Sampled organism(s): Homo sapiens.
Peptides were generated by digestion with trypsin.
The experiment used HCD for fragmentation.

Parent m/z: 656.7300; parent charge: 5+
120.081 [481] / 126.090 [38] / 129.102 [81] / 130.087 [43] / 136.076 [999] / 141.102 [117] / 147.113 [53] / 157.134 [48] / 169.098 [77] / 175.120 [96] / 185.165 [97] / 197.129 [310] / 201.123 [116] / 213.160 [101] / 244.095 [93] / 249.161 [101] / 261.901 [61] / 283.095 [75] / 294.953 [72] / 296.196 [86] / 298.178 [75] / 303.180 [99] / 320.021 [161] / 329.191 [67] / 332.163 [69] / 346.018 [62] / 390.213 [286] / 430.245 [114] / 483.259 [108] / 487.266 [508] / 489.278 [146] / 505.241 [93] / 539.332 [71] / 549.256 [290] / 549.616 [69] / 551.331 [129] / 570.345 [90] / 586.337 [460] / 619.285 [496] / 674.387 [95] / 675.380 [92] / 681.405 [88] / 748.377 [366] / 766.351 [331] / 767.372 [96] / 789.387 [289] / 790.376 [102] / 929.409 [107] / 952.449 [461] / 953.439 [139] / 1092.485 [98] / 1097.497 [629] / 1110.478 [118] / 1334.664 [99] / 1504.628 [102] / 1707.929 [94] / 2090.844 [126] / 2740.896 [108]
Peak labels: y1 +R 175.12, y2 +Q 303.18, y3 +S 390.21, y4 +D 505.24, y5 +N 619.29, y6 +F 766.35, y7 +Y 929.41, y9 +PA 1097.50, y9++ 549.26, b10-H2O 1092.49, int(TVP) 298.18, int(PAY) 332.16, immonium F 120.08, immonium Y 136.08
Assignment: M(+15.99)KETAEAYLGQPVKHAVITVPAYFNDSQR
Reliability: probable, 90%
PTMs: oxidation on M1
Molecular formula: C146H227N39O45S
Theoretical neutral mass: 3278.6394 Da
Precursor mass error: -7.9 ppm
Matched intensity: 41%
Protein's organism: Homo sapiens